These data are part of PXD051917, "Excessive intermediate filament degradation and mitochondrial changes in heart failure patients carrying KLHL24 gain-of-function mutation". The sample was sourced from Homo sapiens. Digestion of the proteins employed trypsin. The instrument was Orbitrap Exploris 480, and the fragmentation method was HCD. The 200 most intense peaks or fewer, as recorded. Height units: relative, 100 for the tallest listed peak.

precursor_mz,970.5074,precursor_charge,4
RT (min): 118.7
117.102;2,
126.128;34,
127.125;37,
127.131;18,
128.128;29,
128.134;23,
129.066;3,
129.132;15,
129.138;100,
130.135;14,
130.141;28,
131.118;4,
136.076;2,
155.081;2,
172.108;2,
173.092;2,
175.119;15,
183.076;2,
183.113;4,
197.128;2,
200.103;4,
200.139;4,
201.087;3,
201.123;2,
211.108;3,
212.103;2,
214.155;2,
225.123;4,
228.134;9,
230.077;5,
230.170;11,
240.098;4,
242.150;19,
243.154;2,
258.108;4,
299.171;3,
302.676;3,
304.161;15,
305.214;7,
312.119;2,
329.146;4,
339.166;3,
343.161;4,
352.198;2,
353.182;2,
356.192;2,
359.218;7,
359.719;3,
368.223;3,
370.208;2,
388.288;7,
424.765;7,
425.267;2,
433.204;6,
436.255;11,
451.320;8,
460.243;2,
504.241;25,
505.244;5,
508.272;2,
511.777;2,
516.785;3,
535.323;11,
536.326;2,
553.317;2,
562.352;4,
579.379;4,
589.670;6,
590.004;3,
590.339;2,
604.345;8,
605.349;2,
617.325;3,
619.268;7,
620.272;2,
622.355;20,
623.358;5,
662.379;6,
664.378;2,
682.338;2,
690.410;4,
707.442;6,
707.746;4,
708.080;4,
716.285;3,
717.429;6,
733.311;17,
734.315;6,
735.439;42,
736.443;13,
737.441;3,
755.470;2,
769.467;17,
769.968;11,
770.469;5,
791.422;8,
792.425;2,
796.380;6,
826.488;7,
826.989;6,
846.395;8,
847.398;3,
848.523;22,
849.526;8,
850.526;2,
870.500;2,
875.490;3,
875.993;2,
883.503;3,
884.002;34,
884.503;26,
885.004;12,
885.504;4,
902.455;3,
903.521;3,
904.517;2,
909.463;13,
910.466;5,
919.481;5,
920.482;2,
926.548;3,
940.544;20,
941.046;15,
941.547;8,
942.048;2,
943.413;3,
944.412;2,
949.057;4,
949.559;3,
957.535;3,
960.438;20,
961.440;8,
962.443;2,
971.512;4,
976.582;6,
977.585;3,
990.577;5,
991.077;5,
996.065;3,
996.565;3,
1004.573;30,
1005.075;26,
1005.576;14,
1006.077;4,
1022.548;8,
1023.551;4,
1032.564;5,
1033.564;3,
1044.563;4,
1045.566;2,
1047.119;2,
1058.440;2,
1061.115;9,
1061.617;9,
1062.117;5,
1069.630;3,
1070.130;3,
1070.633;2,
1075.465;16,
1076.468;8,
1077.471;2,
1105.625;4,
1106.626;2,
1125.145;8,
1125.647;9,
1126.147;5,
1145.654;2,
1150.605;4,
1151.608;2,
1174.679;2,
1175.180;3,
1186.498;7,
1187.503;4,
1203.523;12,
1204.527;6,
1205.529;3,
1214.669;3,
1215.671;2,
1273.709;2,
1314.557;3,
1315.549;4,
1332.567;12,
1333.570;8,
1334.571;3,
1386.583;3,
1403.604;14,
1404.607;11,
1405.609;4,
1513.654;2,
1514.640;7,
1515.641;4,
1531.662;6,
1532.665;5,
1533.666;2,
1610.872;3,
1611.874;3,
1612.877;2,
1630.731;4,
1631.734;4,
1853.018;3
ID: (tmtpro)-MVSLLQEK(tmtpro)NDLQLQVQAEQDNLNDAEER (confident, 99%)
Modified residues: a TMTpro tag on the N-terminus and a TMTpro tag on K8
Matched intensity: 82%
Backbone bonds with an ion: 27 of 27
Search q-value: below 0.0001
Organism: Homo sapiens
Peak identities:
126.13,reporter ion
127.13,reporter ion
127.13,reporter ion
128.13,reporter ion
128.13,reporter ion
129.13,reporter ion
129.14,reporter ion
130.14,reporter ion
130.14,reporter ion
172.11,internal QA-CO
173.09,internal AE-CO
175.12,y1
183.08,internal AE-H2O
183.11,internal SL-H2O
200.10,internal QA
200.14,internal QV-CO
201.09,internal AE
201.12,internal SL
214.16,internal LQ-CO
228.13,internal QV
230.08,internal ND
240.10,internal QE-H2O
242.15,internal LQ
243.15,internal LQ+i
258.11,internal QE
299.17,internal VQA
304.16,y2
305.21,tag ion
329.15,internal QAE
343.16,internal NDL
356.19,internal QVQ
370.21,internal QLQ
433.20,y3
436.26,b1
504.24,y4
505.24,y4+i
535.32,b2
536.33,b2+i
562.35,internal EK(tmtpro)
604.35,b3-H2O
605.35,b3-H2O+i
619.27,y5
620.27,y5+i
622.36,b3
623.36,b3+i
662.38,internal K(tmtpro)ND
690.41,internal QEK(tmtpro)
707.44,a4
716.29,y6-NH3
717.43,b4-H2O
733.31,y6
734.32,y6+i
735.44,b4
736.44,b4+i
737.44,b4+2i
769.47,b8^2
769.97,b8^2+i
770.47,b8^2+2i
791.42,internal EK(tmtpro)ND
792.43,internal EK(tmtpro)ND+i
826.49,b9^2
826.99,b9^2+i
846.40,y7
847.40,y7+i
848.52,b5
849.53,b5+i
850.53,b5+2i
875.49,b10-NH3^2
875.99,b10-NH3^2+i
884.00,b10^2
884.50,b10^2+i
885.00,b10^2+2i
885.50,b10^2+3i
940.54,b11^2
941.05,b11^2+i
941.55,b11^2+2i
942.05,b11^2+3i
943.41,y8-NH3
944.41,y8-NH3+i
960.44,y8
961.44,y8+i
962.44,y8+2i
976.58,b6
977.59,b6+i
996.07,b12-NH3^2
996.57,b12-NH3^2+i
1004.57,b12^2
1005.08,b12^2+i
1005.58,b12^2+2i
1006.08,b12^2+3i
1058.44,y9-NH3
1061.12,b13^2
1061.62,b13^2+i
1062.12,b13^2+2i
1075.47,y9
1076.47,y9+i
1077.47,y9+2i
1105.63,b7
1106.63,b7+i
1125.15,b14^2
1125.65,b14^2+i
1126.15,b14^2+2i
1174.68,b15^2
1175.18,b15^2+i
1186.50,y10-NH3
1187.50,y10-NH3+i
1203.52,y10
1204.53,y10+i
1205.53,y10+2i
1314.56,y11-H2O
1315.55,y11-NH3
1332.57,y11
1333.57,y11+i
1334.57,y11+2i
1386.58,y12-NH3
1403.60,y12
1404.61,y12+i
1405.61,y12+2i
1513.65,y13-H2O
1514.64,y13-NH3
1515.64,y13-NH3+i
1531.66,y13
1532.67,y13+i
1533.67,y13+2i
1630.73,y14
1631.73,y14+i